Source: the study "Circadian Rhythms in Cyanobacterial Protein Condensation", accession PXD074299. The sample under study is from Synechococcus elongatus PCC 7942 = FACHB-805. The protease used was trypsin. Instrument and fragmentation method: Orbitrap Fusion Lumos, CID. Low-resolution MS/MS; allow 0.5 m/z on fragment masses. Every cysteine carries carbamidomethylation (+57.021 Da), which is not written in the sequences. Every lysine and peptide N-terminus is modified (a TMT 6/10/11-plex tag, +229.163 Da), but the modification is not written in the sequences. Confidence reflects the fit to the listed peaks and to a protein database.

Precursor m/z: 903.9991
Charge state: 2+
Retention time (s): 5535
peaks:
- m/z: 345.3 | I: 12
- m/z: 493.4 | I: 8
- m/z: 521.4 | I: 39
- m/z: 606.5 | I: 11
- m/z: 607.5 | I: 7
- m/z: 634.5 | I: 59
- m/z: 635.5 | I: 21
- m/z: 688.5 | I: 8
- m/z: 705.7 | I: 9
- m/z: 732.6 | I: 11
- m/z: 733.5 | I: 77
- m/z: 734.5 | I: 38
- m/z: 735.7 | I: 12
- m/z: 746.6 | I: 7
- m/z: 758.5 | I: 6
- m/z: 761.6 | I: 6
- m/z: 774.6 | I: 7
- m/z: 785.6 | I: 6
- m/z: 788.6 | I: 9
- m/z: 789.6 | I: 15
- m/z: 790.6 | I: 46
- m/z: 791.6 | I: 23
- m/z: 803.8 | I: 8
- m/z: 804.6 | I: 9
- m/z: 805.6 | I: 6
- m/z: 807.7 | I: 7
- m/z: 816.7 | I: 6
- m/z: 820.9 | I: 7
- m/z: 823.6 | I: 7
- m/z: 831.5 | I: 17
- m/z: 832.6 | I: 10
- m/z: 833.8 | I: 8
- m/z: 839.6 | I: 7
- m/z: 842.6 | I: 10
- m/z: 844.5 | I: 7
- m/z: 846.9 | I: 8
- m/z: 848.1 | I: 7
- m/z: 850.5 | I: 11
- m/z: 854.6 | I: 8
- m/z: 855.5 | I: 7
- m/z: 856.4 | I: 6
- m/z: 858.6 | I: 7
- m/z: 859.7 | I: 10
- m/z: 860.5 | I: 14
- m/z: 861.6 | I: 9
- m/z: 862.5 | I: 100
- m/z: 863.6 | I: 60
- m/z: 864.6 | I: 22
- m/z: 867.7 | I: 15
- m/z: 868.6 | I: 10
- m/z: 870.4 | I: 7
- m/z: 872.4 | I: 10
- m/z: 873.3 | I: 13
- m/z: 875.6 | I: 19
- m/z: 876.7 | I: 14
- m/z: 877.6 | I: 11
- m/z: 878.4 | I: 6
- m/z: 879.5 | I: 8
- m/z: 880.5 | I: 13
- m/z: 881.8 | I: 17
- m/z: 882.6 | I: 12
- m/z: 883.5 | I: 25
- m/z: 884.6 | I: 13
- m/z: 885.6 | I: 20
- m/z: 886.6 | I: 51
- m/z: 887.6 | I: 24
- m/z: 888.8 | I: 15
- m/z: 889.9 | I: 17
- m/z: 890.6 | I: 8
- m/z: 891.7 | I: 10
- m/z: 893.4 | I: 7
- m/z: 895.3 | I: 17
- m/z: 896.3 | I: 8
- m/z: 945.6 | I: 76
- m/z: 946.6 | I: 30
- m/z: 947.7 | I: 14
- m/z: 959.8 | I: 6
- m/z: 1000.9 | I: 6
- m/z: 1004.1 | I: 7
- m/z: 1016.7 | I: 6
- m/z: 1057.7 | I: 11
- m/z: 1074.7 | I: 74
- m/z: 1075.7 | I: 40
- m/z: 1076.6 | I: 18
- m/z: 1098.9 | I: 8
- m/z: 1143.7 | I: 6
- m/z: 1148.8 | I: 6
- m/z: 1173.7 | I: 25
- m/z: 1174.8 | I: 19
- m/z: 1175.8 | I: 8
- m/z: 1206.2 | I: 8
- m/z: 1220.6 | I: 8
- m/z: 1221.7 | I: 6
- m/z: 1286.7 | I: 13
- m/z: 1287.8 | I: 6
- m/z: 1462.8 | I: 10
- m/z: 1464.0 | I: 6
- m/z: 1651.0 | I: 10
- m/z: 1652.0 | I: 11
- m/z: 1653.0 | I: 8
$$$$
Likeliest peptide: SGFIVPDAGFLEGLR - 0.99
PTMs: only the fixed ones
Bond coverage: 8 of 14
Peptide ends: one end was not made by the enzyme
Fragment matches: 345.3 [y3], 493.4 [a3], 521.4 [b3], 606.5 [a4], 634.5 [b4], 635.5 [b4 13C], 733.5 [b5], 734.5 [y6], 735.7 [y6 13C], 774.6 [y7-17], 791.6 [y7], 844.5 [y8-18], 862.5 [y8], 863.6 [y8 13C], 895.3 [parent-18^2], 945.6 [b7], 946.6 [b7 13C], 1016.7 [b8], 1074.7 [y10], 1075.7 [y10 13C], 1173.7 [y11], 1174.8 [y11 13C], 1220.6 [b10], 1221.7 [b10 13C], 1286.7 [y12], 1287.8 [y12 13C], 1462.8 [b12], 1464.0 [b12 13C]